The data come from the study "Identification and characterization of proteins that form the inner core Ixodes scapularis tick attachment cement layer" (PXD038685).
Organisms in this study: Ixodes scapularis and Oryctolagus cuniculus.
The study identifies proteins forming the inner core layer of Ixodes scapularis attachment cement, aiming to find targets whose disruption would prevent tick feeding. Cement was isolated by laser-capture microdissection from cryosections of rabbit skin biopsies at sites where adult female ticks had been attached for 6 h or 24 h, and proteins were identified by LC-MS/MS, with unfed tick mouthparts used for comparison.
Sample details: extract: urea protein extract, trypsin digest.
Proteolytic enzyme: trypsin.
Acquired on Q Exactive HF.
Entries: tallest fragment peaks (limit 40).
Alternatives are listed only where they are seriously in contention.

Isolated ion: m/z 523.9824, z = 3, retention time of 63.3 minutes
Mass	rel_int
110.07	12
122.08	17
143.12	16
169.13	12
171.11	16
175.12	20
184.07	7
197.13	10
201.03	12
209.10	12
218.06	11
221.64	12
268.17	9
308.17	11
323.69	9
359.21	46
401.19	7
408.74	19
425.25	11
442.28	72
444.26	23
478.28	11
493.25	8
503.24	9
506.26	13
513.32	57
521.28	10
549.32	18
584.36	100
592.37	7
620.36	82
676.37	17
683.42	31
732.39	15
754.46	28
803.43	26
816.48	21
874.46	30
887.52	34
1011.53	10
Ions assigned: 175.12 is y1, 887.52 is y9, 444.26 is y9^2, 584.36 is b5, 683.42 is b6, 442.28 is b8^2
Best match: NRVLTVSIQGKAGAR
Match confidence: 0.85
Calculated monoisotopic mass: 1568.9111 Da
Bonds covered: 4 of 14
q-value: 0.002
Protein match: Beta-galactosidase (GLB1, G1SPR5)
Species: Oryctolagus cuniculus
Observed mass: 1568.925 Da
Stretches of unproven order: N1-T5, S7-I8, Q9-A14